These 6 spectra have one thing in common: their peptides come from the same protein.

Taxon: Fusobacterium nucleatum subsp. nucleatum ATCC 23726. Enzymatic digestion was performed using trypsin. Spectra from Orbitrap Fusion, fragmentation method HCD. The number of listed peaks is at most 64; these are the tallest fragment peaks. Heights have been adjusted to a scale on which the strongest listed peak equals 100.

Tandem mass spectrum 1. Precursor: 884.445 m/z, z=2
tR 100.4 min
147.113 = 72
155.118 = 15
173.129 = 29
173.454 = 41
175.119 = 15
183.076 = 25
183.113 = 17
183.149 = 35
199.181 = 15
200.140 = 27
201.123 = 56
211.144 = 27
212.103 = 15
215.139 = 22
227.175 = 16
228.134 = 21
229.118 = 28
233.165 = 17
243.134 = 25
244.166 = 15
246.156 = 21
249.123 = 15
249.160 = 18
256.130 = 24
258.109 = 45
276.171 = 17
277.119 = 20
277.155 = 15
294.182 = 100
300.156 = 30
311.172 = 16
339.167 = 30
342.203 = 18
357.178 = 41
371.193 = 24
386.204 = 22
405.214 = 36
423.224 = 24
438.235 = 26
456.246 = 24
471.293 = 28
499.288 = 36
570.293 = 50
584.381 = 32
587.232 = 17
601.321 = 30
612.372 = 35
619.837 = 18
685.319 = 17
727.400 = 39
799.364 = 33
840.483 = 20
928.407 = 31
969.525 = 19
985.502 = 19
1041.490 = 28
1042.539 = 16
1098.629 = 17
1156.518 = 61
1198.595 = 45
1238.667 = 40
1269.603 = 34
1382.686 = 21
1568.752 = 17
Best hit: KAGELIDIENDFEFK
Confidence in the match: 99%
What each peak is:
- y1+, 147.113
- y2+, 294.182
- y3+, 423.224
- y4+, 570.293
- y5+, 685.319
- y6+, 799.364
- y7+, 928.407
- y8+, 1041.490
- y9+, 1156.518
- y10+, 1269.603
- y11+, 1382.686
- y13+, 1568.752
- b2+, 200.140
- b4+, 386.204
- b5+, 499.288
- b6+, 612.372
- b7+, 727.400
- b8+, 840.483
- b9+, 969.525
- b11+, 1198.595
- y2-H2O+, 276.171
- y2-NH3+, 277.155
- y3-H2O+, 405.214
- b2-NH3+, 183.113
- a5+, 471.293
- a6+, 584.381
- internal LI-CO, 199.181
- internal ID-CO, 201.123
- internal EL-CO, 215.139
- internal LI, 227.175
- internal ID, 229.118
- internal EL, 243.134
- internal FE-CO, 249.123
- internal AGE, 258.109
- internal FE, 277.119
- internal GEL, 300.156
- internal IEN-H2O, 339.167
- internal LID, 342.203
- internal IEN, 357.178
- internal AGEL, 371.193

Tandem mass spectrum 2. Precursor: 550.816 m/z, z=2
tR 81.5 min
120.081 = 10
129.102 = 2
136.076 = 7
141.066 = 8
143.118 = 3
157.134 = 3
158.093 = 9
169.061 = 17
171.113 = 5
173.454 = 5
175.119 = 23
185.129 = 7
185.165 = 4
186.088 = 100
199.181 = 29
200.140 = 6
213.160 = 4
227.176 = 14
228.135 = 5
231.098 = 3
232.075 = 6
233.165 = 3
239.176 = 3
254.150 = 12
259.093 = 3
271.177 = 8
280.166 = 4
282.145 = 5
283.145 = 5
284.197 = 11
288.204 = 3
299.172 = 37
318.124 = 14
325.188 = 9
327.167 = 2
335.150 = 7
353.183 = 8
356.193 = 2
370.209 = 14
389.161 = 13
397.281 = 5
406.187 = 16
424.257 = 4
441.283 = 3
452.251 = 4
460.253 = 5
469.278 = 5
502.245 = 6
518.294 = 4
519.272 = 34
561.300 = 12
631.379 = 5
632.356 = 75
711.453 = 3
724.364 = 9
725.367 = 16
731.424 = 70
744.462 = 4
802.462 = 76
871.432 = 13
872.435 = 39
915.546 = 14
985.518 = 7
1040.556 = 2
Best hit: ANIAVIIAC[Carbamidomethyl]R
Confidence in the match: 99%
What each peak is:
- y1+, 175.119
- y2+, 335.150
- y3+, 406.187
- y4+, 519.272
- y5+, 632.356
- y6+, 731.424
- y7+, 802.462
- y8+, 915.546
- b2+, 186.088
- b3+, 299.172
- b4+, 370.209
- b5+, 469.278
- y2-NH3+, 318.124
- y3-NH3+, 389.161
- y4-NH3+, 502.245
- b2-NH3+, 169.061
- b3-NH3+, 282.145
- b4-NH3+, 353.183
- b5-NH3+, 452.251
- a2+, 158.093
- a3+, 271.177
- a5+, 441.283
- internal AV-CO, 143.118
- internal IA-CO, 157.134
- internal AV, 171.113
- internal IA, 185.129
- internal VI-CO, 185.165
- internal NI-CO, 200.140
- internal VI, 213.160
- internal NI, 228.135
- internal AC[Carbamidomethyl], 232.075
- internal IAV, 284.197
- internal IAVI, 397.281
Looks chimeric with: ILFYTGVER, charge 2, m/z 549.30; its peaks: b2+ 227.176, y4+ 460.253, y5+ 561.300, y6+ 724.364, y7+ 871.432

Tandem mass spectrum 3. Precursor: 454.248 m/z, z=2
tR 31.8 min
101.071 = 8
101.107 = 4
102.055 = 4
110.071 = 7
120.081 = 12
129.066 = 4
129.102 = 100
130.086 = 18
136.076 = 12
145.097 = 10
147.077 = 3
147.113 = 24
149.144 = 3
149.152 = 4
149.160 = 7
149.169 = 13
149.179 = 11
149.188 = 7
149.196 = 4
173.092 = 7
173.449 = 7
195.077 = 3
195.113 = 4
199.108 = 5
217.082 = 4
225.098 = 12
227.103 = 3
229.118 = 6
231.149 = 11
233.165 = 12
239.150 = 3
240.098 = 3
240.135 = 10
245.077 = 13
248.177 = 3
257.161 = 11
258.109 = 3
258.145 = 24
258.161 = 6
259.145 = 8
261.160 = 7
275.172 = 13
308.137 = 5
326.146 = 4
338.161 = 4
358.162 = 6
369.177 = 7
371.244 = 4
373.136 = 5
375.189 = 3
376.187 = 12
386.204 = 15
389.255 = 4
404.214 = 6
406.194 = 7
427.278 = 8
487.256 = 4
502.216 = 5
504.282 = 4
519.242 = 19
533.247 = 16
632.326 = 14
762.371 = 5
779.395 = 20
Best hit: KFIDEQK
Confidence in the match: 99%
What each peak is:
- y1+, 147.113
- y2+, 275.172
- y3+, 404.214
- y4+, 519.242
- y5+, 632.326
- y6+, 779.395
- b3+, 389.255
- b4+, 504.282
- y1-H2O+, 129.102
- y1-NH3+, 130.086
- y2-H2O+, 257.161
- y2-NH3+, 258.145
- y3-H2O+, 386.204
- y4-NH3+, 502.216
- y6-NH3+, 762.371
- b2-H2O+, 258.161
- b2-NH3+, 259.145
- b3-H2O+, 371.244
- b4-NH3+, 487.256
- a1+, 101.107
- a2+, 248.177
- internal IDE, 358.162
- internal DEQ, 373.136
- internal FID, 376.187
- imm. Q, 101.071
- imm. E, 102.055
- imm. F, 120.081

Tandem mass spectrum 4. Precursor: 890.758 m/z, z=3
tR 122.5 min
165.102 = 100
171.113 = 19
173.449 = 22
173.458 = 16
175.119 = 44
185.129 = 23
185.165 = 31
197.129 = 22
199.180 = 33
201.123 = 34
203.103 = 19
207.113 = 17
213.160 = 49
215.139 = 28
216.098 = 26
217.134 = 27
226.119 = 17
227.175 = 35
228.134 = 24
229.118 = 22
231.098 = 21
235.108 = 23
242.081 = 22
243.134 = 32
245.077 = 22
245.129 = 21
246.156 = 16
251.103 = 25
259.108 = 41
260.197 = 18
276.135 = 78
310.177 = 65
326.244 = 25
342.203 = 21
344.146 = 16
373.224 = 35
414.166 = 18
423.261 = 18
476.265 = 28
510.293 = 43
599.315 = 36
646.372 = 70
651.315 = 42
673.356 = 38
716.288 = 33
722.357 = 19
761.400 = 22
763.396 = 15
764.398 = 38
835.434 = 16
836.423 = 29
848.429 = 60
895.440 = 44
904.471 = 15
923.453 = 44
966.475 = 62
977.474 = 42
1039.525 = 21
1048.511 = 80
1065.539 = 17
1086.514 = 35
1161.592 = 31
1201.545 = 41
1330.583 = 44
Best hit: FQPFKYDLMAVEDYSYYSLYK
Confidence in the match: 99%
What each peak is:
- y2+, 310.177
- y3+, 423.261
- y4+, 510.293
- y5+, 673.356
- y6+, 836.423
- y7+, 923.453
- y8+, 1086.514
- y9+, 1201.545
- y10+, 1330.583
- b2+, 276.135
- b8+, 1039.525
- b2-NH3+, 259.108
- internal VED, 344.146
- internal PFK, 373.224
- internal YSY, 414.166
- internal PFKYD, 651.315
- internal PFKYDL, 764.398

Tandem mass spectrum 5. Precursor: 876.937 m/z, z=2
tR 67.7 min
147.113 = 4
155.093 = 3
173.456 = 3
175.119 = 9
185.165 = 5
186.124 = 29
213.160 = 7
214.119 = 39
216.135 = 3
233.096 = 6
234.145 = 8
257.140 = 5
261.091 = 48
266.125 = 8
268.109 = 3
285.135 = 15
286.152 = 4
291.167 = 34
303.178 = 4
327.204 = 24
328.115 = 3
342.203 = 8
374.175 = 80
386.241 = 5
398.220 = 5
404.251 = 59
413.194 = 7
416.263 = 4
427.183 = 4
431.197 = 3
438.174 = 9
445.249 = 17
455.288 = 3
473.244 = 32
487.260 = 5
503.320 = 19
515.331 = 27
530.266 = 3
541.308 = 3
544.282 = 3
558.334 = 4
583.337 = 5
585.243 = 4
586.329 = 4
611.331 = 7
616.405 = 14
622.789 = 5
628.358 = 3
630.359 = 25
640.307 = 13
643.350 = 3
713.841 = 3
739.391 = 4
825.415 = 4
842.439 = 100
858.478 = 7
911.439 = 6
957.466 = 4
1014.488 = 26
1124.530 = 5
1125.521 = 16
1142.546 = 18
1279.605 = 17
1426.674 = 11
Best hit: NVIFHQGDPDDVIQR
Confidence in the match: 99%
What each peak is:
- y1+, 175.119
- y2+, 303.178
- y3+, 416.263
- y4+, 515.331
- y5+, 630.359
- y7+, 842.439
- y8+, 957.466
- y9+, 1014.488
- y10+, 1142.546
- y11+, 1279.605
- y11++, 640.307
- y12+, 1426.674
- y12++, 713.841
- b2+, 214.119
- b3+, 327.204
- b5+, 611.331
- b6+, 739.391
- b8+, 911.439
- y2-NH3+, 286.152
- y7-NH3+, 825.415
- y10-H2O+, 1124.530
- y10-NH3+, 1125.521
- a2+, 186.124
- a5+, 583.337
- internal VI-CO, 185.165
- internal VI, 213.160
- internal FH-CO, 257.140
- internal HQ, 266.125
- internal FH, 285.135
- internal DPD, 328.115
- internal IFH, 398.220
- internal FHQ, 413.194
- internal PDDV, 427.183
- internal HQGD, 438.174

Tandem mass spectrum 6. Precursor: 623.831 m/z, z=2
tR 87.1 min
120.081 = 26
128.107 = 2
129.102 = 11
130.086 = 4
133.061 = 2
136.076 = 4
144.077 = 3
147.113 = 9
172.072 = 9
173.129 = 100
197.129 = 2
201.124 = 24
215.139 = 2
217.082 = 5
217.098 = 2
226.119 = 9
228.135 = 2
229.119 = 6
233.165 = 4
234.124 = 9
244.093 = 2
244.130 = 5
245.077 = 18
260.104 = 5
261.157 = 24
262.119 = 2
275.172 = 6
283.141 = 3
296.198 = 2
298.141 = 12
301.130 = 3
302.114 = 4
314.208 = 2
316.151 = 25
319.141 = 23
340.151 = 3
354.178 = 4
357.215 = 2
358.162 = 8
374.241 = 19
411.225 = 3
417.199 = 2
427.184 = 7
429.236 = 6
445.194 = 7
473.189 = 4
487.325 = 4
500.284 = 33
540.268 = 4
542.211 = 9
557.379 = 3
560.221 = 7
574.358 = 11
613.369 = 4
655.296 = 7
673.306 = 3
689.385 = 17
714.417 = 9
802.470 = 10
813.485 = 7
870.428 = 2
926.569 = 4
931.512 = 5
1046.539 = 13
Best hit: SLDEIDSIINK
Confidence in the match: 99%
What each peak is:
- y1+, 147.113
- y2+, 261.157
- y3+, 374.241
- y4+, 487.325
- y5+, 574.358
- y6+, 689.385
- y7+, 802.470
- y8+, 931.512
- y9+, 1046.539
- b2+, 201.124
- b3+, 316.151
- b4+, 445.194
- b6+, 673.306
- y1-H2O+, 129.102
- y1-NH3+, 130.086
- y2-NH3+, 244.130
- y3-NH3+, 357.215
- b3-H2O+, 298.141
- b4-H2O+, 427.184
- b5-H2O+, 540.268
- b6-H2O+, 655.296
- a2+, 173.129
- a4+, 417.199
- internal DE-CO, 217.082
- internal IN, 228.135
- internal LD, 229.119
- internal DE, 245.077
- internal SII-H2O, 296.198
- internal SII, 314.208
- internal LDE-H2O, 340.151
- internal LDE, 358.162
- internal IDSI, 429.236
- internal DEID, 473.189

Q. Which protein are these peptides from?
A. Cytidylyltransferase (spsF, D5RFG0).

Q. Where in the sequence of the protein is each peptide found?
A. FQPFKYDLMAVEDYSYYSLYK (40-60), SLDEIDSIINK (139-149), KFIDEQK (245-251), KAGELIDIENDFEFK (284-298), ANIAVIIACR (338-347), NVIFHQGDPDDVIQR (404-418).

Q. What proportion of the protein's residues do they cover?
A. That is 79 of 595 residues, so 13%.